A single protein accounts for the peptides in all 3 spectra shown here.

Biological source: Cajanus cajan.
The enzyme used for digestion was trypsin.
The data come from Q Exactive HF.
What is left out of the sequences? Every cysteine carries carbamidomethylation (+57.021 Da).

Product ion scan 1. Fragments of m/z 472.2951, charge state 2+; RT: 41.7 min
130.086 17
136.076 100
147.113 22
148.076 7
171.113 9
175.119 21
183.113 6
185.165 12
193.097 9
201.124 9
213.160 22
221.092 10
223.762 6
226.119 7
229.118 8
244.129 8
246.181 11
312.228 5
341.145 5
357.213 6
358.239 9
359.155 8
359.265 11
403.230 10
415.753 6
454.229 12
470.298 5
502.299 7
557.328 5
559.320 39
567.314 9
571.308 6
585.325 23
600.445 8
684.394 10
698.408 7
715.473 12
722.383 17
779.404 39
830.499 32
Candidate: IDDKIIVK
Match confidence: confident
Peak annotations: 147.113: y1+, 246.181: y2+, 359.265: y3+, 600.445: y5+, 715.473: y6+, 358.239: y6++, 830.499: y7+, 415.753: y7++, 229.118: b2+, 585.325: b5+, 698.408: b6+, 130.086: y1-NH3+, 454.229: b4-H2O+, 567.314: b5-H2O+, 201.124: a2+, 557.328: a5+, 357.213: int DKI, 359.155: int DDK, 470.298: int DKII

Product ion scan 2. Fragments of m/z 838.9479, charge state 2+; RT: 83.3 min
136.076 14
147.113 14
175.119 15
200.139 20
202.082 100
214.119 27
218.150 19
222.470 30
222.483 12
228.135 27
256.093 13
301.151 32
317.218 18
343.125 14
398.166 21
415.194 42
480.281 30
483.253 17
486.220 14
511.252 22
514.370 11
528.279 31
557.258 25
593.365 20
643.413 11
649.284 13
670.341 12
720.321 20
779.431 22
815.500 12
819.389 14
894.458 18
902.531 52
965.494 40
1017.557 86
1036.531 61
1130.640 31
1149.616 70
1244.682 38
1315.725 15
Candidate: SNVNILAADADLYVAK
Match confidence: confident
Peak annotations: 147.113: y1+, 218.150: y2+, 317.218: y3+, 480.281: y4+, 593.365: y5+, 779.431: y7+, 894.458: y8+, 965.494: y9+, 483.253: y9++, 1036.531: y10+, 1149.616: y11+, 202.082: b2+, 301.151: b3+, 415.194: b4+, 528.279: b5+, 200.139: y2-H2O+, 1244.682: y12-H2O+, 398.166: b4-NH3+, 511.252: b5-NH3+, 214.119: int NV, 228.135: int NI, 136.076: imm(Y)
Probably mixed in: ASDSANLDSTAELLIR, 2+, precursor 838.43. Ions: 175.119: y1+, 514.370: y4+, 643.413: y5+, 815.500: y7+, 902.531: y8+, 1017.557: y9+, 1130.640: y10+, 1315.725: y12+

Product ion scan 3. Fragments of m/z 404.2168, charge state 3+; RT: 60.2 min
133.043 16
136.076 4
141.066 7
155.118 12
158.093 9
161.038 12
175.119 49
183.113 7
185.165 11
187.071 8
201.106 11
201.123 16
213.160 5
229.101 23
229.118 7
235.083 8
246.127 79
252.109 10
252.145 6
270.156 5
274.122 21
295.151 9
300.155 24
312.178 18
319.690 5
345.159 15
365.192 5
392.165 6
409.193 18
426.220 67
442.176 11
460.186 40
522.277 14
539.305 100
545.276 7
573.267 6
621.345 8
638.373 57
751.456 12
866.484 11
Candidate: CLADIVINHR
Match confidence: confident
Peak annotations: 175.119: y1+, 312.178: y2+, 426.220: y3+, 539.305: y4+, 270.156: y4++, 638.373: y5+, 319.690: y5++, 751.456: y6+, 866.484: y7+, 274.122: b2+, 345.159: b3+, 460.186: b4+, 573.267: b5+, 158.093: y1-NH3+, 295.151: y2-NH3+, 409.193: y3-NH3+, 522.277: y4-NH3+, 621.345: y5-NH3+, 442.176: b4-H2O+, 133.043: a1+, 246.127: a2+, 545.276: a5+, 185.165: int IV-CO, 187.071: int AD, 201.123: int DI-CO, 213.160: int IV, 229.118: int DI, 252.109: int NH, 300.155: int LAD, 365.192: int INH

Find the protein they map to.
Alpha-amylase (KK1_027256, A0A151S840).

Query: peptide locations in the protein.
CLADIVINHR (106-115), SNVNILAADADLYVAK (370-385), IDDKIIVK (386-393).

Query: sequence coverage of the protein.
That is 34 of 421 residues, so 8%.